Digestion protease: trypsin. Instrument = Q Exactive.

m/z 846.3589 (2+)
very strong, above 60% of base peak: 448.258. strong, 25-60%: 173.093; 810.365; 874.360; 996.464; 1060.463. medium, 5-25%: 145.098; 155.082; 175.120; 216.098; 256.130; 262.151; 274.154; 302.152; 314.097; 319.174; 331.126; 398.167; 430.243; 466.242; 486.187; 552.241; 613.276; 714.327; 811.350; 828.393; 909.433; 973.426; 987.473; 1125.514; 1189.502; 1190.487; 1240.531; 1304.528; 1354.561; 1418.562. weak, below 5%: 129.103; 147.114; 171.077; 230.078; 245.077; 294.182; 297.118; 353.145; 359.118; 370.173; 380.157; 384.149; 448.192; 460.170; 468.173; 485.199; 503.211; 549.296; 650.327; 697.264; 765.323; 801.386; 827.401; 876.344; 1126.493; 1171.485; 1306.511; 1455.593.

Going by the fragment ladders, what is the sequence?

With m/z 846.3589 and charge 2+, the precursor has a neutral mass of 1690.703 Da.

In the y series, reading runs from the C-terminus and begins at water plus a proton (19.018):
y1 175.120: +156.102 = R
y2 262.151: +87.031 = S
y3 319.174: +57.023 = G
y4 466.242: +147.068 = F
y5 613.276: +147.034 = M(+15.99)
y6 714.327: +101.051 = T
y7 874.360: +160.033 = C(+57.02)
y8 973.426: +99.066 = V
y9 1060.463: +87.037 = S
y10 1189.502: +129.039 = E
y11 1304.528: +115.026 = D
y12 1418.562: +114.034 = N
Last y -> MH+ (whole peptide): 273.15 = an open gap

The b-ion series, read from the N-terminus, with a start of 1.007 (one proton):
b2 173.093: +172.086 = possibly A + T
b ion 503.211: +330.118 = an open gap

b 173.093 plus y 1418.562 differs from the neutral mass plus two protons by 101.06 = T

Together the steps give <172.086>TNDESVC(cam)TM(ox)FGSR, with each open stretch written as its mass.

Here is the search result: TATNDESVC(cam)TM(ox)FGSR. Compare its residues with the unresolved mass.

TA weighs 172.085, for the gap of 172.086.
Total: 1690.693 Da calculated, 1690.703 Da from the precursor.

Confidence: firm
Explained peaks:
  145.098 a2
  155.082 b2-18
  173.093 b2
  175.120 y1
  216.098 internal-TN
  230.078 internal-ND
  245.077 internal-DE
  256.130 b3-18
  262.151 y2
  319.174 y3
  331.126 internal-TND
  359.118 internal-NDE
  370.173 b4-18
  460.170 internal-TNDE
  466.242 y4
  485.199 b5-18
  486.187 b5-17
  503.211 b5
  613.276 y5
  650.327 y6-64
  714.327 y6
  874.360 y7
  909.433 y8-64
  973.426 y8
  996.464 y9-64
  1060.463 y9
  1171.485 y10-18
  1189.502 y10
  1240.531 y11-64
  1304.528 y11
  1418.562 y12